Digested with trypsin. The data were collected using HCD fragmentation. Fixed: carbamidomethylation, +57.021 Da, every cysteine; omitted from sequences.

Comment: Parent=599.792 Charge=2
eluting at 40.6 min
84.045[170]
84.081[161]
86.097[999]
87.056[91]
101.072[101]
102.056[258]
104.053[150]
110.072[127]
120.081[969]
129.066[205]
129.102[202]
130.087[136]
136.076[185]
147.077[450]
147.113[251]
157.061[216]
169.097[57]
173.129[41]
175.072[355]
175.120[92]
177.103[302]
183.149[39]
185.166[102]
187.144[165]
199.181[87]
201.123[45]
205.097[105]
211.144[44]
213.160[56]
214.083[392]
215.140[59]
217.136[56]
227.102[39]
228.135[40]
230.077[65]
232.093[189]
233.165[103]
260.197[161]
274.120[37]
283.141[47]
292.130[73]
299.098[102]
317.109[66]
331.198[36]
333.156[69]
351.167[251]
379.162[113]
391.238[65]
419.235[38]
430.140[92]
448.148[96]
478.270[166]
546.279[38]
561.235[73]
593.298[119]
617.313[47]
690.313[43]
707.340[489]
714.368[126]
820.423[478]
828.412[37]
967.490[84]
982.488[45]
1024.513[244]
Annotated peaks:
147.113 → y1
260.197 → y2
391.238 → y3
478.270 → y4
593.298 → y5
707.340 → y6
820.423 → y7
967.490 → y8
1024.513 → y9
175.072 → b2
232.093 → b3
379.162 → b4
129.102 → y1-H2O
130.087 → y1-NH3
690.313 → y6-NH3
157.061 → b2-H2O
214.083 → b3-H2O
147.077 → a2
351.167 → a4
177.103 → internal GF-CO
205.097 → internal GF
228.135 → internal IN
230.077 → internal ND
274.120 → internal SGF-H2O
292.130 → internal SGF
299.098 → internal NDS-H2O
317.109 → internal NDS
448.148 → internal NDSM
84.081 → Imm-K-NH3
86.097 → Imm-L/I
87.056 → Imm-N
104.053 → Imm-M
120.081 → Imm-F
Call: SSGFINDSMIK
Conf.: 99%
Modifications: none
Molecular formula: C51H83N13O18S
Calculated monoisotopic mass: 1197.5700 Da
Cleavages seen: 9 of 10
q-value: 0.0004
Observed mass: 1197.569 Da